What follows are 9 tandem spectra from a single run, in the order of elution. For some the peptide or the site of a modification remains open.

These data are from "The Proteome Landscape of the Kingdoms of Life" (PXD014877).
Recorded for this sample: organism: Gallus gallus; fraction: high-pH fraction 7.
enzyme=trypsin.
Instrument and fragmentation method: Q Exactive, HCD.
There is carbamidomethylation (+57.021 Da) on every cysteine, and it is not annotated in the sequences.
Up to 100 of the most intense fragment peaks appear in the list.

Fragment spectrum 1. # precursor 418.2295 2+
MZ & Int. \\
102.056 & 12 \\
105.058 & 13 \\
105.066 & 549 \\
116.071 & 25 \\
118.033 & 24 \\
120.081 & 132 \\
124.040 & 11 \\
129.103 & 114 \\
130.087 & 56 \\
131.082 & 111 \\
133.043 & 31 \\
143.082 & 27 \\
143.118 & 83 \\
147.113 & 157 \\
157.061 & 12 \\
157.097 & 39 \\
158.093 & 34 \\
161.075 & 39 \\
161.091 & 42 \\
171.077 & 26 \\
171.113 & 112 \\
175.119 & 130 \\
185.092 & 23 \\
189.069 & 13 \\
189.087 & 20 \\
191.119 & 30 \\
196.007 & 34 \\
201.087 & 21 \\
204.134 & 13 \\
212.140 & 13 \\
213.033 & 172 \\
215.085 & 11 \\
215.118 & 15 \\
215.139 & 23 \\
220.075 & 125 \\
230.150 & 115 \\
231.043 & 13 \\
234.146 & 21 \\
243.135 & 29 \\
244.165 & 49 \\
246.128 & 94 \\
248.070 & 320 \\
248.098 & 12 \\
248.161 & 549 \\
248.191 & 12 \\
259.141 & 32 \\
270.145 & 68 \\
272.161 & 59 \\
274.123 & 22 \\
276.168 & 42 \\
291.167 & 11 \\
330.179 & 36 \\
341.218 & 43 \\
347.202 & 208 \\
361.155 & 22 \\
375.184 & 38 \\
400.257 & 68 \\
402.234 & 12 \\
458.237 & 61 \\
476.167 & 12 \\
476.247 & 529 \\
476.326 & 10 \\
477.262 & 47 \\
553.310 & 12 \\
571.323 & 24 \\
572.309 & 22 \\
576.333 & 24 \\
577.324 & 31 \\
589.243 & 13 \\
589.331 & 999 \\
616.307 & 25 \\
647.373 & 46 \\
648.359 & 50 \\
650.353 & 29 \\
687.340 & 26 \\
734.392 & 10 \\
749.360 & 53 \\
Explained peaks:
y1+ +K	147.113
y2+ +S	234.146
y3+ +G	291.167
y5+ +SV	477.262
y6+ +V	576.333
y7+ +A	647.373
b2+ +TS	189.087
y1-H2O+	129.103
y1-NH3+	130.087
b2-H2O+	171.077
a2+	161.091
Likeliest peptide: TSAVSVGSK (90%)

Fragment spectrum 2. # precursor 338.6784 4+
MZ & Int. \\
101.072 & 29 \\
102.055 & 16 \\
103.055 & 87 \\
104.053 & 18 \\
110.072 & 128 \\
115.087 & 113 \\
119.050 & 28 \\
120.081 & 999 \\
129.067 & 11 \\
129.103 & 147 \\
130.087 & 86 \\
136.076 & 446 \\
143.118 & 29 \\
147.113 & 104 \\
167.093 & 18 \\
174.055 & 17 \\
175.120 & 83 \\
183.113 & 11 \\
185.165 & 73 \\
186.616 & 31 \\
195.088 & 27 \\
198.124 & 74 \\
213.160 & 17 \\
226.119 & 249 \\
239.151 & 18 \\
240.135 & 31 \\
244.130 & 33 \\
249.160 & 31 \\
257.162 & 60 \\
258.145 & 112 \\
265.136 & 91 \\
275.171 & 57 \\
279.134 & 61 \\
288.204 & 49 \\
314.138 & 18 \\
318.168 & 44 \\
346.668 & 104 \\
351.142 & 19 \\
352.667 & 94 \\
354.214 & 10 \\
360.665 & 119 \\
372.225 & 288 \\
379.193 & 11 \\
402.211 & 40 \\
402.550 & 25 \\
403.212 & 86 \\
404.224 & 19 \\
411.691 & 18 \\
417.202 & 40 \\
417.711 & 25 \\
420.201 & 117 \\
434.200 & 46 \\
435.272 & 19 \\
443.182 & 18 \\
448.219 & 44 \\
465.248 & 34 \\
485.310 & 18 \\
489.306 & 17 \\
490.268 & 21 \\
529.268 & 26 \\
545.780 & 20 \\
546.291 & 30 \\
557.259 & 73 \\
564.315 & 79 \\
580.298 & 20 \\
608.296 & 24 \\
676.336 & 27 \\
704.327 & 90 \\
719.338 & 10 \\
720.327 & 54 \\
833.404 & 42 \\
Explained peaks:
y1+ +K	147.113
y2+ +Q	275.171
y3+ +P	372.225
y3++	186.616
y4+ +I	485.310
y10+++	402.211
b6+	704.327
b6++	352.667
b7++ +Y	434.200
y1-H2O+	129.103
y1-NH3+	130.087
y2-H2O+	257.162
y2-NH3+	258.145
y3-H2O+	354.214
y9-NH3++	545.780
a6+	676.336
int. HG-CO	167.093
int. HG	195.088
int. PQ-CO	198.124
int. PQ	226.119
int. PQHG	420.201
int. PQHGH	557.259
int. PQHGHY	720.327
Q immonium	101.072
H immonium	110.072
F immonium	120.081
Y immonium	136.076
Likeliest peptide: FPQHGHYIPQK (95%)

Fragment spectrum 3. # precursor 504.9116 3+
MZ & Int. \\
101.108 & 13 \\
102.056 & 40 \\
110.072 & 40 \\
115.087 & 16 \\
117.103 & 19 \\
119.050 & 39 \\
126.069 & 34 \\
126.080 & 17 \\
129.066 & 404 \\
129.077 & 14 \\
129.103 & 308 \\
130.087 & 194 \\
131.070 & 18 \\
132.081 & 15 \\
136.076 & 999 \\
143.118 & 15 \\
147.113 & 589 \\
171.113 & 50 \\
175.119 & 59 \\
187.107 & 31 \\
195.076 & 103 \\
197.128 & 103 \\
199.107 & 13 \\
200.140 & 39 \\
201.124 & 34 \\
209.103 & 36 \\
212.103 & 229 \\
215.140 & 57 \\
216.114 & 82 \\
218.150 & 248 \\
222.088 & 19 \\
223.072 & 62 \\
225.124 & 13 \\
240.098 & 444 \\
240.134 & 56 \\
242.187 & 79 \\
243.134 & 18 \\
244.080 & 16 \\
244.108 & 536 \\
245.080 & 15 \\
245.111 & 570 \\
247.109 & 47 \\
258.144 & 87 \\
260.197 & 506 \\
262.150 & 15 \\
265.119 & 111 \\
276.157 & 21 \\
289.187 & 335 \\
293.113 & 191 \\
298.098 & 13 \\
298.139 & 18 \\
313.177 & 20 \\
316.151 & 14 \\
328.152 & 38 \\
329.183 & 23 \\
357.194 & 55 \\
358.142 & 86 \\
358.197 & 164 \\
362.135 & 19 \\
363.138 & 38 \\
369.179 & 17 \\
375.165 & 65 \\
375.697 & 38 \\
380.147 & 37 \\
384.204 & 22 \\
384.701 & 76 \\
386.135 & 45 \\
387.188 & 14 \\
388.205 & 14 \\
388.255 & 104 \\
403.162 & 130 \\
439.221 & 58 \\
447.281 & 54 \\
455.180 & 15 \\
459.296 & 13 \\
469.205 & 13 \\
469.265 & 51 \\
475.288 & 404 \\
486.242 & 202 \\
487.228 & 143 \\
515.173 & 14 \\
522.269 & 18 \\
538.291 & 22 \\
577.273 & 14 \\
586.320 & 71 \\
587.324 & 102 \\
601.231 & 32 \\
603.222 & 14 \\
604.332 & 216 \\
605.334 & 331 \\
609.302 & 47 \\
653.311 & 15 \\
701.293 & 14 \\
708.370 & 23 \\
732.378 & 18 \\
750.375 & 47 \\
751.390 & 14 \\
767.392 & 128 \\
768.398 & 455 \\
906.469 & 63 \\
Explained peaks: none made
Likeliest peptide: no confident match

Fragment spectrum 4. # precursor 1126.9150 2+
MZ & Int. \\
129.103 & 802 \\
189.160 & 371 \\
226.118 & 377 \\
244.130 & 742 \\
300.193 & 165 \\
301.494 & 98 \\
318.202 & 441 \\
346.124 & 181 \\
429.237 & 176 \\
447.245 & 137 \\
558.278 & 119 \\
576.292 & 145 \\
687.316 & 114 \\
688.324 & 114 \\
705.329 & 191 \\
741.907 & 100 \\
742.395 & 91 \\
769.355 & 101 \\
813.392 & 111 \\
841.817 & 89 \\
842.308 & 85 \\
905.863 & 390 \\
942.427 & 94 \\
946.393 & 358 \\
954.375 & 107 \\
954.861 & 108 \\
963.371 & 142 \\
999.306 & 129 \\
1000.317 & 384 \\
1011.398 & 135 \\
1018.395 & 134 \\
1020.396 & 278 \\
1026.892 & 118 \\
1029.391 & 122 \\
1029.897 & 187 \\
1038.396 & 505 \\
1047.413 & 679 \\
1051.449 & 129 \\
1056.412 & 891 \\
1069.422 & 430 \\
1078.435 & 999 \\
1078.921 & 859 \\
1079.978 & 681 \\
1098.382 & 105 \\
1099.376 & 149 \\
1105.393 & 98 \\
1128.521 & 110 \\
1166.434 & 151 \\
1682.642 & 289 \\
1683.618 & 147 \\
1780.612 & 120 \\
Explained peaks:
y1-H2O+	129.103
Likeliest peptide: KANEDDDDYSDDDYSDDQK (45%) / anything else (55%)

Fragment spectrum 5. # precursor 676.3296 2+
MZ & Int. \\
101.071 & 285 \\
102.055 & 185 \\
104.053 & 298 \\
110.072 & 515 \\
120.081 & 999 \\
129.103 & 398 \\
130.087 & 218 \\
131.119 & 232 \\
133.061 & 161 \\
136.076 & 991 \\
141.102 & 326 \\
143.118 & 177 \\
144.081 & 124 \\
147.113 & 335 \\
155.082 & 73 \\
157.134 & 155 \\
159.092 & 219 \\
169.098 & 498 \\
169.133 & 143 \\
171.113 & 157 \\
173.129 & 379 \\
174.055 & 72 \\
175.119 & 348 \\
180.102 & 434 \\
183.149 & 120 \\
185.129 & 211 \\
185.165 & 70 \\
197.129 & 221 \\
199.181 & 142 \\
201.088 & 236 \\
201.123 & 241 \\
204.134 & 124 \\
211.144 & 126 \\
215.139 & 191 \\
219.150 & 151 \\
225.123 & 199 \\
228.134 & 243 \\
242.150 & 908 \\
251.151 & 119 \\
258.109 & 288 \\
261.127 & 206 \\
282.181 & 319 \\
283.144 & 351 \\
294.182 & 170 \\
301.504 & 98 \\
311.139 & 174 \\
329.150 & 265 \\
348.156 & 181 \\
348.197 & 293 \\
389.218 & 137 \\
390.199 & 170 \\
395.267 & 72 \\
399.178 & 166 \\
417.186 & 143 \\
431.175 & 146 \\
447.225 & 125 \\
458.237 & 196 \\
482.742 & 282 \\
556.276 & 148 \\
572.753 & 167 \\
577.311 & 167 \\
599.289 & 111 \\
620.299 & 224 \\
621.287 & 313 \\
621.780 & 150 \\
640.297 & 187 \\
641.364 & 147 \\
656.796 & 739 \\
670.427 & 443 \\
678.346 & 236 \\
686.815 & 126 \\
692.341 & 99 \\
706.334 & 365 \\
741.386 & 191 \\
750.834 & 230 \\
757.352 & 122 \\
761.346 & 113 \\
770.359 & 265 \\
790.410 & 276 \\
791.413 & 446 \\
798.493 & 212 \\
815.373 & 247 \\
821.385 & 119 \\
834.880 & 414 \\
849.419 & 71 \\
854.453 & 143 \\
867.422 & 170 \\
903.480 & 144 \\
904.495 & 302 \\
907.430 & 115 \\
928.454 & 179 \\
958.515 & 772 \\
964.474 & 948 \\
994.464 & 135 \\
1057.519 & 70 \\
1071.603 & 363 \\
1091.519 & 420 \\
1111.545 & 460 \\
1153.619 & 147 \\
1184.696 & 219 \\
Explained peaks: none made
Likeliest peptide: no reliable match
Some peaks fit a peptide that may have been co-isolated: APLICQPVIVSR, charge 2, m/z 676.89; its peaks: b2+ 169.098, y1+ 175.119, b3+ 282.181, b4+ 395.267, y6+ 670.427, y8+ 958.515, y9+ 1071.603

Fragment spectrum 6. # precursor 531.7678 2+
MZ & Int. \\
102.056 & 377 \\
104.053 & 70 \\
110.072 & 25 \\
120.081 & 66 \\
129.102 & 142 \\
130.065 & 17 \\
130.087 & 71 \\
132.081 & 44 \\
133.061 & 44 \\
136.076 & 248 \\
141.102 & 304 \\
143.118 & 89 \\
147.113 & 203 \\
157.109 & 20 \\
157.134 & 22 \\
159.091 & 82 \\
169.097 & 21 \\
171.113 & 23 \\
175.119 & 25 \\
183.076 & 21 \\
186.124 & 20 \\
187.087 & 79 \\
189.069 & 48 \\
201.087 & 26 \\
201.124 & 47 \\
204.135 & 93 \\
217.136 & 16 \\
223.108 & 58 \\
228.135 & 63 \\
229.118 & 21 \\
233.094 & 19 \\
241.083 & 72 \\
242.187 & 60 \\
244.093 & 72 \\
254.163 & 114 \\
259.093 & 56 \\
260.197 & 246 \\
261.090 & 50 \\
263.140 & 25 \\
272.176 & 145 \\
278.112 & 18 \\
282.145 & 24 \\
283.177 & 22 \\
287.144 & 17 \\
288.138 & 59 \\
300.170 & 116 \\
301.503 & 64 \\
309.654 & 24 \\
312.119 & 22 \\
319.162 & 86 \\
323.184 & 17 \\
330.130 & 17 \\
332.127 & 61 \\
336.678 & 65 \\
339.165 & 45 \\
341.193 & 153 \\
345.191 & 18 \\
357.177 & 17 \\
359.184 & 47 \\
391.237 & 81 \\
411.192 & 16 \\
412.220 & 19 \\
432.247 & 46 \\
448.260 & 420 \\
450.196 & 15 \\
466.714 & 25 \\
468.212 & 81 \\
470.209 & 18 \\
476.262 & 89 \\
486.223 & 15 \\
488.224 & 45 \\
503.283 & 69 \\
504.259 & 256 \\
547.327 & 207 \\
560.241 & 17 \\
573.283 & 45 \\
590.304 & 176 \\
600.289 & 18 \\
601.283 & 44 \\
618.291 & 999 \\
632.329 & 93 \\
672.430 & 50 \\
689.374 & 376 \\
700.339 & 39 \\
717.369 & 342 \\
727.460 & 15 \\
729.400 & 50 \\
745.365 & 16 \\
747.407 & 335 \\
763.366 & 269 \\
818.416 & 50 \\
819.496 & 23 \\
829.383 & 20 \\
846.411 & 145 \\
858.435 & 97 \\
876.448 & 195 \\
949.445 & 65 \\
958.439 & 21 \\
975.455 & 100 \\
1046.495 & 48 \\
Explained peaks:
y1+ +K	147.113
y2+ +G	204.135
y3+ +D	319.162
y4+ +L	432.247
y5+ +A	503.283
y6+ +E	632.329
y7+ +M	763.366
y8+ +W	949.445
b2+ +LW	300.170
y1-H2O+	129.102
y1-NH3+	130.087
y2-H2O+	186.124
y8-NH3++	466.714
a2+	272.176
E immonium	102.056
M immonium	104.053
W immonium	159.091
Likeliest peptide: LWMEALDGK (99%)
Probable co-eluting peptide: RPSYNVEEAVGMLK, charge 3, m/z 531.61; its peaks: b2+ 254.163, y2+ 260.197, b3+ 341.193, y3+ 391.237, y4+ 448.260, b4+ 504.259, y5+ 547.327, b6+ 717.369, y7+ 747.407, b7+ 846.411, y8+ 876.448, b8+ 975.455, b9+ 1046.495

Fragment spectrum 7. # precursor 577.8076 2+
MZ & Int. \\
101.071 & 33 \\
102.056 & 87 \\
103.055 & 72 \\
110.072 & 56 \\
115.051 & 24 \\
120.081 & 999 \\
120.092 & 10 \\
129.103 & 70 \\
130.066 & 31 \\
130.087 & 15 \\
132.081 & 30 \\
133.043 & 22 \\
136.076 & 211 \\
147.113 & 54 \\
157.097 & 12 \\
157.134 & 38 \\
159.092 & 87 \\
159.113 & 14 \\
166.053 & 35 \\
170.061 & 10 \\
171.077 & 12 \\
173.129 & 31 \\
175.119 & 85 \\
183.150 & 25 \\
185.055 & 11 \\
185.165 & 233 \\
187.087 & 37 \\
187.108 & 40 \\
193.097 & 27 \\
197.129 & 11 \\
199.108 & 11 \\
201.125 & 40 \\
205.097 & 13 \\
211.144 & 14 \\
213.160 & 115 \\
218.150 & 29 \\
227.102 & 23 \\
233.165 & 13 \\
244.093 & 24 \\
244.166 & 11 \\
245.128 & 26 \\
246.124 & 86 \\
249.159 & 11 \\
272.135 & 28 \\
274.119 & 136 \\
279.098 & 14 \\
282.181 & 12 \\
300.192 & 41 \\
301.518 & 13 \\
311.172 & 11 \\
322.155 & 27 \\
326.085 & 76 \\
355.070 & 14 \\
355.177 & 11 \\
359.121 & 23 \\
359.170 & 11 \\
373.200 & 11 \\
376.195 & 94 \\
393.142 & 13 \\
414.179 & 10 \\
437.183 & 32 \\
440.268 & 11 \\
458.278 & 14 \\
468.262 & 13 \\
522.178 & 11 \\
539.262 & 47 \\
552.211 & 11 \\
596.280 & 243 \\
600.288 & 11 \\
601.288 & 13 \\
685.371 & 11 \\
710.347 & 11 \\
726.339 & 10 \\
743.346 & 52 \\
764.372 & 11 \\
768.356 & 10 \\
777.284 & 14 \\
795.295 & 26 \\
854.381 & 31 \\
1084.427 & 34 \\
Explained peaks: none made
Likeliest peptide: no reliable match

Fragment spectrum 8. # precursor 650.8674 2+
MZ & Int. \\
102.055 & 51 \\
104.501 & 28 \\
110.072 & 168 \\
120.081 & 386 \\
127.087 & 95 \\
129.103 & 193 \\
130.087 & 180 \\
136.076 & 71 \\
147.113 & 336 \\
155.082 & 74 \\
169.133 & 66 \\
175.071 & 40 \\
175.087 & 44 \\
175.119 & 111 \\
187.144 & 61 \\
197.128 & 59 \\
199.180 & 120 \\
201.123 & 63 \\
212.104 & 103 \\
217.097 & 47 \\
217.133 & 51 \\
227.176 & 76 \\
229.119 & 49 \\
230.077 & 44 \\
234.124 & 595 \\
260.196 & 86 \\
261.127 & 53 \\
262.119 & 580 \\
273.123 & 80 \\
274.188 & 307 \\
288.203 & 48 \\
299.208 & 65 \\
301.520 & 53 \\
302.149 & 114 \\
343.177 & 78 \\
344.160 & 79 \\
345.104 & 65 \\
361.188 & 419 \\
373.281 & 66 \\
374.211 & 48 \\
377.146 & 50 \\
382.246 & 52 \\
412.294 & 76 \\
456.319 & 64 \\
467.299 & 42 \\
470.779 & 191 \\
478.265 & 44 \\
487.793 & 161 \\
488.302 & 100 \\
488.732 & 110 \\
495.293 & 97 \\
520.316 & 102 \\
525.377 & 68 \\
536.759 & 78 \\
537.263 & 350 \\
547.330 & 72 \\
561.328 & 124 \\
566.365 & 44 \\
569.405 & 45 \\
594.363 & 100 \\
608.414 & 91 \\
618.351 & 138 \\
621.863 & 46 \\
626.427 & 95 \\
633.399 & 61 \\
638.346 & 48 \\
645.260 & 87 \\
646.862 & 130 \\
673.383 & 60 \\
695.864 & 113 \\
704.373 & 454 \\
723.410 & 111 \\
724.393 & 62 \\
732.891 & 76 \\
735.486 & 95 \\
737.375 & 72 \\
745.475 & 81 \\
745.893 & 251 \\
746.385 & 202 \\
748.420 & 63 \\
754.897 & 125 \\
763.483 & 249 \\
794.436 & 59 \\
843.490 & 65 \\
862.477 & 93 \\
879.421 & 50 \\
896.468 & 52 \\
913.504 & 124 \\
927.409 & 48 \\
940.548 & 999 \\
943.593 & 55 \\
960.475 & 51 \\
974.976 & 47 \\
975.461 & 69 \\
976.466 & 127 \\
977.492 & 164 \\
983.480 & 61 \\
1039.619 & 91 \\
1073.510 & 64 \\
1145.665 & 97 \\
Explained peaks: none made
Likeliest peptide: no confident match

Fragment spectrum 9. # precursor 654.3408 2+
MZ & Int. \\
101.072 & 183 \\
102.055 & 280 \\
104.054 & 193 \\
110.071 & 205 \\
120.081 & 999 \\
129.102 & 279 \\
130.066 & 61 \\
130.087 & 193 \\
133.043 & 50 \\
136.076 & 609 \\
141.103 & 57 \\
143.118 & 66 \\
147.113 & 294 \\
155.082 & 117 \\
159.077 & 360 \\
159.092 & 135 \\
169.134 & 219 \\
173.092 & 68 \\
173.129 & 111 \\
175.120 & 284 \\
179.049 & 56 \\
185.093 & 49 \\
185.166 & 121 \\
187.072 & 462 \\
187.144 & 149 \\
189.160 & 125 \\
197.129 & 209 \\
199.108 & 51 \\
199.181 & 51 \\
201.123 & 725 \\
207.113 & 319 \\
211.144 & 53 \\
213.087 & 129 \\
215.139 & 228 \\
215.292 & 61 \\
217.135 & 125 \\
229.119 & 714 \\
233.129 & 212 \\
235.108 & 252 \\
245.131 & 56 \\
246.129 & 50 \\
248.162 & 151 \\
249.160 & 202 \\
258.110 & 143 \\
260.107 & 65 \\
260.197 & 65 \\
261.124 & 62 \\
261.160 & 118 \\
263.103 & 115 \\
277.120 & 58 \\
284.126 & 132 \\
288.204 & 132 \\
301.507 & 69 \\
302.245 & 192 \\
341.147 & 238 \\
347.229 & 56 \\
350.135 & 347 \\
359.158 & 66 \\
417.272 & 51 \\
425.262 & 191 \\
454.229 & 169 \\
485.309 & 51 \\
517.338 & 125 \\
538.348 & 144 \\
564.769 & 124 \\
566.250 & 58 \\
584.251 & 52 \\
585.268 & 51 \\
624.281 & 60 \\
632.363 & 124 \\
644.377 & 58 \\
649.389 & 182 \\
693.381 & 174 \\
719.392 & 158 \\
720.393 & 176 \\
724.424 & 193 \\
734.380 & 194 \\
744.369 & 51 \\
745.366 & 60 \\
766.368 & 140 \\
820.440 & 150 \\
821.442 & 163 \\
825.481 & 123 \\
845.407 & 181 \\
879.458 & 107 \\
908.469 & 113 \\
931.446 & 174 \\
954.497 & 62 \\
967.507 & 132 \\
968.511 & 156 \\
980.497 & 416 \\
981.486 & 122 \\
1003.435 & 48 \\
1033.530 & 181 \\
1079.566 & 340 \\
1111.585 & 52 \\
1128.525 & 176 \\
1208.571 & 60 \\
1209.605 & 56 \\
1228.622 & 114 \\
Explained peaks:
y1+ +R	175.120
y2+ +L	288.204
y3+ +H	425.262
y4+ +I	538.348
y5+ +W	724.424
y6+ +T	825.481
b5+	584.251
b2-H2O+	207.113
b5-H2O+	566.250
a2+	197.129
Q immonium	101.072
E immonium	102.055
H immonium	110.071
W immonium	159.092
Likeliest peptide: (pyro)-QLEETWIHLR (90%)